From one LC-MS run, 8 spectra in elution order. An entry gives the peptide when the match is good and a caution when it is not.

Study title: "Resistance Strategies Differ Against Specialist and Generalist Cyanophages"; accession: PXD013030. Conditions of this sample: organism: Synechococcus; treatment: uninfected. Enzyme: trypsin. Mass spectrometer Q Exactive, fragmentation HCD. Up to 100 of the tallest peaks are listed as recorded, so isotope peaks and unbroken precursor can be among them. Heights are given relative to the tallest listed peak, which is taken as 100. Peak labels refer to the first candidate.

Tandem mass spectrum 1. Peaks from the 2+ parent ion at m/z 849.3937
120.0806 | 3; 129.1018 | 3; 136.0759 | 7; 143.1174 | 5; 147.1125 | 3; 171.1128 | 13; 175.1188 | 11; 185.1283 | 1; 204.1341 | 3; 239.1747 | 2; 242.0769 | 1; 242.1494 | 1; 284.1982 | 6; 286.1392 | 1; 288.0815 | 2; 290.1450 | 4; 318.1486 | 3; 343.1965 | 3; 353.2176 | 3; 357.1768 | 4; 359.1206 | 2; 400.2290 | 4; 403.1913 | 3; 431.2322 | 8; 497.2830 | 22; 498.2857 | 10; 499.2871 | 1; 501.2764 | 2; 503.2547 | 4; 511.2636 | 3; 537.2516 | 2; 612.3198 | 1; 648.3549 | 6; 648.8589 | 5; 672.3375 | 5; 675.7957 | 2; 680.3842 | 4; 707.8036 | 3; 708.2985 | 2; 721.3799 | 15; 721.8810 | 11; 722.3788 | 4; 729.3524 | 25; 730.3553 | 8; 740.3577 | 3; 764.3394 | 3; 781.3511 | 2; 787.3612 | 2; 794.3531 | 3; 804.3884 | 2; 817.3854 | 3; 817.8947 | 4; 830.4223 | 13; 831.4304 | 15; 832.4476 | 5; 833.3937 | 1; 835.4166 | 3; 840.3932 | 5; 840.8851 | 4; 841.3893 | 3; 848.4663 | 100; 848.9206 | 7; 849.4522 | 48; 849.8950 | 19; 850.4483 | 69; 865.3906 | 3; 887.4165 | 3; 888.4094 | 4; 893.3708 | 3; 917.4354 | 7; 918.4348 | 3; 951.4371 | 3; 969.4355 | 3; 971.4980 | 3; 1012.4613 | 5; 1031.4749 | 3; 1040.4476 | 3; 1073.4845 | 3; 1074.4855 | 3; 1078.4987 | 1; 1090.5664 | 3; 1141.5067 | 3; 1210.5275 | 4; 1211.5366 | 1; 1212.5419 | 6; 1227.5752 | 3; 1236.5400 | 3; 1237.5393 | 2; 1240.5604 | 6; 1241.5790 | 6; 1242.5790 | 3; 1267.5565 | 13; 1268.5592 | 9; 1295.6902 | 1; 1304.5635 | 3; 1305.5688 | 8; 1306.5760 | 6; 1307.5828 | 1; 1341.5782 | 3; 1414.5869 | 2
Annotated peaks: 175.1188 = y1 +R; 290.1450 = y2 +D; 503.2547 = y4 +NV; 729.3524 = y6 +PE; 917.4354 = y8 +ST; 1031.4749 = y9 +N; 1414.5869 = y12 +M(+31.99)GY; 707.8036 = y12²⁺; 764.3394 = y13²⁺ +L; 171.1128 = b2 +IG; 284.1982 = b3 +L; 781.3511 = b7; 969.4355 = b9 +ST; 143.1174 = a2; 840.3932 = precursor-H2O²⁺; 286.1392 = internal-STP; 136.0759 = Imm-Y; 730.3553 = y6 13C; 918.4348 = y8 13C
Candidate: IGLM(+31.99)GYNSTPENVDR, 85% / none of these, 15%
Monoisotopic mass: 1696.7726 Da | Order not fixed by the main ion series: I1-G2, M4-Y6, S8-T9, P10-E11, N12-V13

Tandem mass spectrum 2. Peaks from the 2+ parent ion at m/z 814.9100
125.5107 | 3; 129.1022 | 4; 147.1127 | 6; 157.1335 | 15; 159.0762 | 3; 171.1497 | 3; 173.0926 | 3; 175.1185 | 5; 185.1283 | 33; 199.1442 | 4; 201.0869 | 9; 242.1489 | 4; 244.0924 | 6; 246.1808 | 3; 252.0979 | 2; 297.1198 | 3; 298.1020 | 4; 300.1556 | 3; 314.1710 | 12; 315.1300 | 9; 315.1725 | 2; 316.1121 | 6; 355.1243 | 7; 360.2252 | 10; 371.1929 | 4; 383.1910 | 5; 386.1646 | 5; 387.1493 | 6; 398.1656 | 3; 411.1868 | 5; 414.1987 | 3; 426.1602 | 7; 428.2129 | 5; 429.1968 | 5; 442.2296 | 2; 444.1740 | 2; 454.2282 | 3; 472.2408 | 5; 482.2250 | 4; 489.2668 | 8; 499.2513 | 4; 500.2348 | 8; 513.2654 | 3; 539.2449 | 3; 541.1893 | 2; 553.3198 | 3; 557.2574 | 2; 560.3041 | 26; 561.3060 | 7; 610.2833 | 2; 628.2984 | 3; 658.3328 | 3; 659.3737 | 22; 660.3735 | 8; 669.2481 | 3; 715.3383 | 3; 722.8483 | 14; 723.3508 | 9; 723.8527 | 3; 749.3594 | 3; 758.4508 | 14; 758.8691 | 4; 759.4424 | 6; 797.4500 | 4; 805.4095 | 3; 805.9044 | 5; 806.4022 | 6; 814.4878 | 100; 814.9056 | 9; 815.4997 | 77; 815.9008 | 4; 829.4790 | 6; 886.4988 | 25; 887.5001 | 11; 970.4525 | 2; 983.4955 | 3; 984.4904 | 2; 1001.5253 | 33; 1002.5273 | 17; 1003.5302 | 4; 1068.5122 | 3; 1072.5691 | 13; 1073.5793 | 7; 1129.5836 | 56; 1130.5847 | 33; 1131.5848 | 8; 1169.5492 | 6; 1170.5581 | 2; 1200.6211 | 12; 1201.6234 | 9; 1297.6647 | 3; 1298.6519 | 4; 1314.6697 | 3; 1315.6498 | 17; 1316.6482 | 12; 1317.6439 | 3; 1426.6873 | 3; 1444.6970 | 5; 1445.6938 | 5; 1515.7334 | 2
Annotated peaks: 175.1185 = y1 +R; 553.3198 = y5; 1068.5122 = y10; 1169.5492 = y11 +T; 715.3383 = y13²⁺ +IM(+15.99); 199.1442 = b2 +VV; 560.3041 = b5 +IM(+15.99)T; 171.1497 = a2; 805.4095 = precursor-H2O²⁺; 805.9044 = precursor-NH3²⁺; 561.3060 = b5 13C; 806.4022 = precursor-NH3²⁺ 13C; 1170.5581 = y11 13C
Candidate: VVIM(+15.99)TDADVDGAHIR via the M+1 peak, 25% / none of these, 75%

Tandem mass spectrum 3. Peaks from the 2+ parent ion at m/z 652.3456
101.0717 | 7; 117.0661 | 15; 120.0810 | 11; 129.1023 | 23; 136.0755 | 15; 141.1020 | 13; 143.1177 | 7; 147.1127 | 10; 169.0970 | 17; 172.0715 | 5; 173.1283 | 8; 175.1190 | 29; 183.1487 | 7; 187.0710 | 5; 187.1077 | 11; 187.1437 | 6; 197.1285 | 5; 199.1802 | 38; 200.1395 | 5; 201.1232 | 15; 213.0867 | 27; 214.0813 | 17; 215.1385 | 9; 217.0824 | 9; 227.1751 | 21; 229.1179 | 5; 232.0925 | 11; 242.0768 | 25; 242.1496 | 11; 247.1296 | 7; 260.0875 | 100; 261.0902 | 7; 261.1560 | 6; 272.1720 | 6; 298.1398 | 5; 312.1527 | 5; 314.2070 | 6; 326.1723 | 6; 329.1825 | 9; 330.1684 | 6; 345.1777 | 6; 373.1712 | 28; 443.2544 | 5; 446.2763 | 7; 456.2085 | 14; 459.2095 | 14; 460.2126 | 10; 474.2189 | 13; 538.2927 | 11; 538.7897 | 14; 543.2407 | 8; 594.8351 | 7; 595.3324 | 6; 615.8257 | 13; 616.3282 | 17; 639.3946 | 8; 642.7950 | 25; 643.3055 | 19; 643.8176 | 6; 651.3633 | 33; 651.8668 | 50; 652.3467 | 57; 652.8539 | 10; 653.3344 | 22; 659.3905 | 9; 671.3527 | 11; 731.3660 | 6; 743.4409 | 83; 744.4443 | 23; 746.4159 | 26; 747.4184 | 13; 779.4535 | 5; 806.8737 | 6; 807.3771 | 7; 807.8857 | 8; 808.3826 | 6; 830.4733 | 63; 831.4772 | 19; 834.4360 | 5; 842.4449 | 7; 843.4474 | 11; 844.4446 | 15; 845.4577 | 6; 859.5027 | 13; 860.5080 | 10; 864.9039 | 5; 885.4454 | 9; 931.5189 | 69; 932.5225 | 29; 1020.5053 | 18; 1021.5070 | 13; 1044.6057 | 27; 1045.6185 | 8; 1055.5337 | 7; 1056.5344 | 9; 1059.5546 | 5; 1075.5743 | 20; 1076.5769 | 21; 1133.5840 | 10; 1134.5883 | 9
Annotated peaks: 175.1190 = y1 +R; 446.2763 = y4 +TAV; 743.4409 = y7 +PSI; 830.4733 = y8 +S; 931.5189 = y9 +T; 1044.6057 = y10 +L; 260.0875 = b2 +(+57.02)-SD; 373.1712 = b3 +L; 474.2189 = b4 +T; 242.0768 = b2-H2O; 456.2085 = b4-H2O; 543.2407 = b5-H2O; 117.0661 = a1; 232.0925 = a2; 345.1777 = a3; 652.3467 = precursor²⁺; 312.1527 = internal-DLT-H2O; 330.1684 = internal-DLT; 261.0902 = b2 13C; 652.8539 = precursor²⁺ 13C; 744.4443 = y7 13C; 831.4772 = y8 13C; 932.5225 = y9 13C
Candidate: (+57.02)-SDLTSPSITAVR, 85% / none of these, 15%
Monoisotopic mass: 1302.6779 Da | Order not fixed by the main ion series: S1-D2, P6-I8, T9-V11

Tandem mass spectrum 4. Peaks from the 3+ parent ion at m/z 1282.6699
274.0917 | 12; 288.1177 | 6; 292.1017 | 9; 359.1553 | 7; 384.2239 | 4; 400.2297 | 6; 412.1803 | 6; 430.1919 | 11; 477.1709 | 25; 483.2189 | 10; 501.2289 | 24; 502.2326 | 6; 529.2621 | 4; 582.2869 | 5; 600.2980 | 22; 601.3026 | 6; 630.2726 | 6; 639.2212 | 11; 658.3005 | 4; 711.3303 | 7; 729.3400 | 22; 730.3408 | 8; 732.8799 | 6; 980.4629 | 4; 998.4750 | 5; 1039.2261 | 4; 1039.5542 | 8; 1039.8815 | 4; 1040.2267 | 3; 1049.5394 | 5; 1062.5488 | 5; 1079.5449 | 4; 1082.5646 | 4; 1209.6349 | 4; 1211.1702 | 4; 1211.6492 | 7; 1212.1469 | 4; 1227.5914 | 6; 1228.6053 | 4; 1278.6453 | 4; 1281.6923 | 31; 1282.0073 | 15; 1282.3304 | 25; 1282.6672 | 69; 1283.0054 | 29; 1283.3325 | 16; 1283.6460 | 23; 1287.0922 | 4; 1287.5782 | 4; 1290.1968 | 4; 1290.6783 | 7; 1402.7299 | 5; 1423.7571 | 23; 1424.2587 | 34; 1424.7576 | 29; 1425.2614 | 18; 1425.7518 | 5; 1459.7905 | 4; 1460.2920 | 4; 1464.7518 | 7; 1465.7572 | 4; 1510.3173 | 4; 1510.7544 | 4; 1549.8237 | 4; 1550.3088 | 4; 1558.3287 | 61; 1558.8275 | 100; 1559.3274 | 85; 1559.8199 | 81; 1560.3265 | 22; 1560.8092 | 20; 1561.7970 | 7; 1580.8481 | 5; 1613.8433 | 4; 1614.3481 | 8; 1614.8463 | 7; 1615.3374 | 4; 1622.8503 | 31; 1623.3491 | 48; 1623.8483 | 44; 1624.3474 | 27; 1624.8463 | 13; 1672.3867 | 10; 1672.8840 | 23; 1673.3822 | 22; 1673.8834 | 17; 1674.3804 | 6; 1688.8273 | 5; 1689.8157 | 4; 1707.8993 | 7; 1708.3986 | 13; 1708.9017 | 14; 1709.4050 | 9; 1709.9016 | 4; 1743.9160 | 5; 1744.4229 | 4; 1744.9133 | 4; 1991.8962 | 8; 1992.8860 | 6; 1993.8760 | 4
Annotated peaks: 400.2297 = y3 +PQR; 1209.6349 = y11; 1464.7518 = y14 +PAS; 732.8799 = y14²⁺; 1423.7571 = y28²⁺; 1558.3287 = y31²⁺ +PTA; 1622.8503 = y32²⁺ +E; 1672.3867 = y33²⁺ +V; 1707.8993 = y34²⁺ +A; 288.1177 = b3 +TDA; 359.1553 = b4 +A; 430.1919 = b5 +A; 501.2289 = b6 +A; 600.2980 = b7 +V; 729.3400 = b8 +E; 998.4750 = b11 +PTA; 1278.6453 = y12-H2O; 1549.8237 = y31-NH3²⁺; 1613.8433 = y32-H2O²⁺; 412.1803 = b5-H2O; 483.2189 = b6-H2O; 582.2869 = b7-H2O; 711.3303 = b8-H2O; 980.4629 = b11-H2O; 502.2326 = b6 13C; 601.3026 = b7 13C; 730.3408 = b8 13C; 1424.2587 = y28²⁺ 13C; 1424.7576 = y28²⁺ 13C2; 1425.2614 = y28²⁺ 13C3; 1465.7572 = y14 13C; 1558.8275 = y31²⁺ 13C; 1559.3274 = y31²⁺ 13C2; 1559.8199 = y31²⁺ 13C3; 1614.3481 = y32-H2O²⁺ 13C; 1614.8463 = y32-H2O²⁺ 13C2; 1615.3374 = y32-H2O²⁺ 13C3; 1623.3491 = y32²⁺ 13C; 1623.8483 = y32²⁺ 13C2; 1624.3474 = y32²⁺ 13C3; 1672.8840 = y33²⁺ 13C; 1673.3822 = y33²⁺ 13C2; 1673.8834 = y33²⁺ 13C3; 1708.3986 = y34²⁺ 13C; 1708.9017 = y34²⁺ 13C2; 1709.4050 = y34²⁺ 13C3
Candidate: TDAAAAVEPTAPAVSAPVKPTVSFTPASPSSSSHVKPQR via the M+2 peak, 99%
Monoisotopic mass: 3842.9803 Da | Order not fixed by the main ion series: T1-A3, P9-A11, P12-T25, P26-S28, P29-K36, P37-R39

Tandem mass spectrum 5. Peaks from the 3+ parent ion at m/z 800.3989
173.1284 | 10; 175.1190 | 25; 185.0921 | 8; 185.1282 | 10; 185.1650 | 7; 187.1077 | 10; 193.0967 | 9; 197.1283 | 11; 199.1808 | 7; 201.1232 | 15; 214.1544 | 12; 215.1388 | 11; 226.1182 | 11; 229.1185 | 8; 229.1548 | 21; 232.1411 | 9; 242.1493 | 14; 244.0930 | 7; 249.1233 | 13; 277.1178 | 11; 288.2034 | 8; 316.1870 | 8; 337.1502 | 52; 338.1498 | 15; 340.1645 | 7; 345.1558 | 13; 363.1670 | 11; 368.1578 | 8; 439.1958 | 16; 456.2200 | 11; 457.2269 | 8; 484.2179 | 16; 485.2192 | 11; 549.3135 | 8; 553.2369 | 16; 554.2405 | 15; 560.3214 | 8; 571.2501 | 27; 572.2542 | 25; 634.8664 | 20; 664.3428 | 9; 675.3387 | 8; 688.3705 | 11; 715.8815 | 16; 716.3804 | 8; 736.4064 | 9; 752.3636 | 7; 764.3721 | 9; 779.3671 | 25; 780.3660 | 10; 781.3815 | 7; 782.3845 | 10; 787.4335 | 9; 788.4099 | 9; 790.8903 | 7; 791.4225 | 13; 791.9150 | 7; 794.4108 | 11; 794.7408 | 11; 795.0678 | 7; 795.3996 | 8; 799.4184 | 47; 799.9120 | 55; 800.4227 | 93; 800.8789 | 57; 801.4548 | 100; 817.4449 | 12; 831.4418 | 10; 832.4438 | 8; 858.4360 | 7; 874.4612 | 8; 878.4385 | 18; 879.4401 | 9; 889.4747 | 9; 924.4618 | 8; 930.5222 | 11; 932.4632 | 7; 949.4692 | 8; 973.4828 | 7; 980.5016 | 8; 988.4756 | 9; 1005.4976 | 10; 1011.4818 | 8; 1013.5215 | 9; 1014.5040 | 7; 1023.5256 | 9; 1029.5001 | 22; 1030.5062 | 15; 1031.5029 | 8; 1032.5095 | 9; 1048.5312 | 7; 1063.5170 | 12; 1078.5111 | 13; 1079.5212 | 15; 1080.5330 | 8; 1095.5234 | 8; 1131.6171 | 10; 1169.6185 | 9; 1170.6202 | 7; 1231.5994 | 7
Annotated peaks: 175.1190 = y1 +R; 232.1411 = y2 +G; 549.3135 = y5 +GFL; 664.3428 = y6 +D; 779.3671 = y7 +D; 878.4385 = y8 +V; 949.4692 = y9 +A; 1063.5170 = y10 +N; 1078.5111 = y20²⁺; 242.1493 = b2 +QI; 1005.4976 = b9; 988.4756 = b9-NH3; 214.1544 = a2; 780.3660 = y7 13C; 879.4401 = y8 13C
Candidate: QIC(+57.02)NHPALALSENAVDDGFLGR via the M+2 peak, 90%
Monoisotopic mass: 2396.1543 Da | Order not fixed by the main ion series: Q1-I2, C3-A9, L10-E12, G18-L20

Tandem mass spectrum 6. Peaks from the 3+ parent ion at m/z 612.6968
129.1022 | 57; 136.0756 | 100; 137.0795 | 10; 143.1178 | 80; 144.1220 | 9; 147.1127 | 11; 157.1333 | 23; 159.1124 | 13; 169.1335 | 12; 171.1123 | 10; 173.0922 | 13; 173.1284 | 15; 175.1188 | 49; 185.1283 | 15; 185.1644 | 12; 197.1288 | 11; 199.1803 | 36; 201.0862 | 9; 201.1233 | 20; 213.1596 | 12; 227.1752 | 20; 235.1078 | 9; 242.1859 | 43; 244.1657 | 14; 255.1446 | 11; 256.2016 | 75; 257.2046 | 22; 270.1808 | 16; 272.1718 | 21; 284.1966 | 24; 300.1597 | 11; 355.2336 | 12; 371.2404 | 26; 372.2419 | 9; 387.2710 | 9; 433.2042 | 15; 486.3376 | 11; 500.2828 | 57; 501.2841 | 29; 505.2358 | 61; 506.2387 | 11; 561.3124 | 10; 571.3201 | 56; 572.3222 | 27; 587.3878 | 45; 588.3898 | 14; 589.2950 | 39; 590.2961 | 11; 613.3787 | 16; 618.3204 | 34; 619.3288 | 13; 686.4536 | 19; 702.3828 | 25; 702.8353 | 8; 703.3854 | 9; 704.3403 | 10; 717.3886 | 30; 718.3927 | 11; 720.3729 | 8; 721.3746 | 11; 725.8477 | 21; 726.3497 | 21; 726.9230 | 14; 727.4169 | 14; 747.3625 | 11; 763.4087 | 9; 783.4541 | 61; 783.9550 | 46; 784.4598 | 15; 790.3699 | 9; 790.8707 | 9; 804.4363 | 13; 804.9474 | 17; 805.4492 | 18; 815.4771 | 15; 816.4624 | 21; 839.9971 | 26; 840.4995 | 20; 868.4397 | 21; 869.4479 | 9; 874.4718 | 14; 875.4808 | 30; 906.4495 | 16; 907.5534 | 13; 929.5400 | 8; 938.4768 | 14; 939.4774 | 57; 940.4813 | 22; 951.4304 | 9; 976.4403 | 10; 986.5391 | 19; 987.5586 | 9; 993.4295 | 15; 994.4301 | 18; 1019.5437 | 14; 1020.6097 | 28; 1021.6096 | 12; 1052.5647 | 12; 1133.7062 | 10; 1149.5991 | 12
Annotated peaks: 175.1188 = y1 +R; 387.2710 = y3 +LV; 486.3376 = y4 +V; 587.3878 = y5 +T; 686.4536 = y6 +V; 804.9474 = y15²⁺; 227.1752 = b2 +LI; 284.1966 = b3 +G; 815.4771 = b7; 986.5391 = b10 +GGG; 1149.5991 = b11 +Y; 199.1803 = a2; 256.2016 = a3; 433.2042 = internal-EFVG; 136.0756 = Imm-Y; 137.0795 = Imm-Y 13C; 257.2046 = a3 13C; 588.3898 = y5 13C; 805.4492 = y15²⁺ 13C
Candidate: LIGREFVGGGYVTVLVR via the M+1 peak, 90%
Monoisotopic mass: 1834.0465 Da | Order not fixed by the main ion series: R4-V7, L15-V16

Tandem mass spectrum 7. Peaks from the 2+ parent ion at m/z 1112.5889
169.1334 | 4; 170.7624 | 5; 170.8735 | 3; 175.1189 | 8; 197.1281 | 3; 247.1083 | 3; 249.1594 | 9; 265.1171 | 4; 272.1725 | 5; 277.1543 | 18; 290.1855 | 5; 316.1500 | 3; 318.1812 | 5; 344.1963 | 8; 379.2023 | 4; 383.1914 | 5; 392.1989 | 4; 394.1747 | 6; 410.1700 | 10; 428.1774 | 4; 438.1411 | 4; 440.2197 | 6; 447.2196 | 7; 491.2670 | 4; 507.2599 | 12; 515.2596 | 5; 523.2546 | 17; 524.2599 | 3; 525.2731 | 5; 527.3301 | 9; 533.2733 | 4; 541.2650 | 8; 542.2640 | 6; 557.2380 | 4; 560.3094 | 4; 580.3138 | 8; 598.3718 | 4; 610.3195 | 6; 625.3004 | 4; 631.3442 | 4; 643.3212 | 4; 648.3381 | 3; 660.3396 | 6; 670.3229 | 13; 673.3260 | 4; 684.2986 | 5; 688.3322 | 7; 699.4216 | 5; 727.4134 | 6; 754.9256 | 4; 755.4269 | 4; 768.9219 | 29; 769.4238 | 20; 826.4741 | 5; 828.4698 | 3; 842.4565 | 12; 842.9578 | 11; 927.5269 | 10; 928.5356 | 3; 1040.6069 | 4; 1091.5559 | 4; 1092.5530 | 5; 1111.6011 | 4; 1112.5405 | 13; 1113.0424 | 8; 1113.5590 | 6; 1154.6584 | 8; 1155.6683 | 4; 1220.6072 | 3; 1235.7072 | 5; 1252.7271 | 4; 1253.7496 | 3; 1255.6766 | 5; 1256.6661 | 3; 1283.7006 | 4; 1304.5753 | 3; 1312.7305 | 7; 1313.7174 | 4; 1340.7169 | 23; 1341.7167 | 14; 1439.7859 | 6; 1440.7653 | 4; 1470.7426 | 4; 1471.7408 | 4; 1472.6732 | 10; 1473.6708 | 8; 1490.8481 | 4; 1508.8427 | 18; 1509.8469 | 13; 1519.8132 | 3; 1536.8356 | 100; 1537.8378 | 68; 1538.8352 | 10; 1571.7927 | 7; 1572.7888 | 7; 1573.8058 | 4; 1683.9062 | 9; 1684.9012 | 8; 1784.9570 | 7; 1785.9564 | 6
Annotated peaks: 175.1189 = y1 +R; 527.3301 = y5; 598.3718 = y6 +A; 727.4134 = y7 +T(+27.99); 826.4741 = y8 +V; 927.5269 = y9 +T; 1040.6069 = y10 +L; 1154.6584 = y11 +N; 1283.7006 = y12 +E; 1340.7169 = y13 +G; 1439.7859 = y14 +V; 1536.8356 = y15 +P; 768.9219 = y15²⁺; 1683.9062 = y16 +F; 842.4565 = y16²⁺; 1784.9570 = y17 +T; 277.1543 = b2 +LY; 440.2197 = b3 +Y; 541.2650 = b4 +T; 688.3322 = b5 +F; 1519.8132 = y15-NH3; 523.2546 = b4-H2O; 670.3229 = b5-H2O; 249.1594 = a2; 660.3396 = a5; 169.1334 = internal-PV-CO; 197.1281 = internal-PV; 247.1083 = internal-YT-H2O; 265.1171 = internal-YT; 344.1963 = internal-FPV; 383.1914 = internal-PVGE; 610.3195 = internal-PVGENL; 524.2599 = b4-H2O 13C; 542.2640 = b4 13C; 769.4238 = y15²⁺ 13C; 842.9578 = y16²⁺ 13C; 928.5356 = y9 13C; 1155.6683 = y11 13C; 1341.7167 = y13 13C; 1537.8378 = y15 13C; 1538.8352 = y15 13C2; 1684.9012 = y16 13C; 1785.9564 = y17 13C
Candidate: LYYTFPVGENLTVT(+27.99)AGPVVR, 85% / none of these, 15%
Monoisotopic mass: 2223.1576 Da | Order not fixed by the main ion series: L1-Y2, G16-V19

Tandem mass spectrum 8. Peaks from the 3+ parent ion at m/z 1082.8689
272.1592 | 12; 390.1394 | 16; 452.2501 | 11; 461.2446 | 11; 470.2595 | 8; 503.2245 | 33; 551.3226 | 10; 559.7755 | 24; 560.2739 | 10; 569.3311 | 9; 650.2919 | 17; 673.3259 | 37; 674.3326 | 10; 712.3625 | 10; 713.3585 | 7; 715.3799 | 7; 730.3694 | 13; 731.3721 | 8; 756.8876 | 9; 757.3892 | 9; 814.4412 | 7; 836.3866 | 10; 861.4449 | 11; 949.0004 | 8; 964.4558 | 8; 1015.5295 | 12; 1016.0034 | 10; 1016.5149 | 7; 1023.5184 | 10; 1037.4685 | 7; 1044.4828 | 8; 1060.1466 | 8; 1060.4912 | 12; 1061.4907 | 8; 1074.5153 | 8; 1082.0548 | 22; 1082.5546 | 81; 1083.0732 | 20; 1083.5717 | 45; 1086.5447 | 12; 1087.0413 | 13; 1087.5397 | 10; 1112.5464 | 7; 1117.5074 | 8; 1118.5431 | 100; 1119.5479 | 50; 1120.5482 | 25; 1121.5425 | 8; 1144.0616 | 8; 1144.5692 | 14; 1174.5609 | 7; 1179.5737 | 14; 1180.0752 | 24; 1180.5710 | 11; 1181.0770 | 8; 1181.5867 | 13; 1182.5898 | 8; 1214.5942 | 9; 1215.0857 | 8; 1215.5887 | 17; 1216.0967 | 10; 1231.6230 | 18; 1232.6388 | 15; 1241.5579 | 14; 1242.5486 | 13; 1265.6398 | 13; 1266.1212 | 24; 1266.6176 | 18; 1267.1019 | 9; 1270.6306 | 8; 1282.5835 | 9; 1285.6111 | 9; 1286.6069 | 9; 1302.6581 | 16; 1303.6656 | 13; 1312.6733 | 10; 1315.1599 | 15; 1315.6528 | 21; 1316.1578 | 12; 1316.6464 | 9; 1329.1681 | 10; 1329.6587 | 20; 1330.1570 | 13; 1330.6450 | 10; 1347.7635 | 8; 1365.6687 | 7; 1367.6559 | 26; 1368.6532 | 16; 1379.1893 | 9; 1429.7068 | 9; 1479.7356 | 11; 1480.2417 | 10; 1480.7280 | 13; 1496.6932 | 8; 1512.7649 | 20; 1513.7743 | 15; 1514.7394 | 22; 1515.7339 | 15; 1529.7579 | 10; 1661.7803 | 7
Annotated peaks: 861.4449 = y9; 1118.5431 = y11 +PC(+57.02); 559.7755 = y11²⁺; 1231.6230 = y12 +L; 1302.6581 = y13 +A; 1181.5867 = y23²⁺; 1479.7356 = y30²⁺; 730.3694 = b8; 1112.5464 = b12; 1312.6733 = b14 +TV; 1214.5942 = y12-NH3; 1514.7394 = y31-NH3²⁺; 712.3625 = b8-H2O; 560.2739 = y11²⁺ 13C; 731.3721 = b8 13C; 1119.5479 = y11 13C; 1120.5482 = y11 13C2; 1121.5425 = y11 13C3; 1215.5887 = y12-NH3 13C; 1303.6656 = y13 13C; 1480.2417 = y30²⁺ 13C
Candidate: TVSAVSGQPGDLTVQMSDGLALPC(+57.02)GGVLMATGR via the M+1 peak, 85% / none of these, 15%
Monoisotopic mass: 3244.5890 Da | Order not fixed by the main ion series: T1-S3, A4-Q8, P9-G10, D11-L12, T13-V14, Q15-L20, P23-C24, G25-R33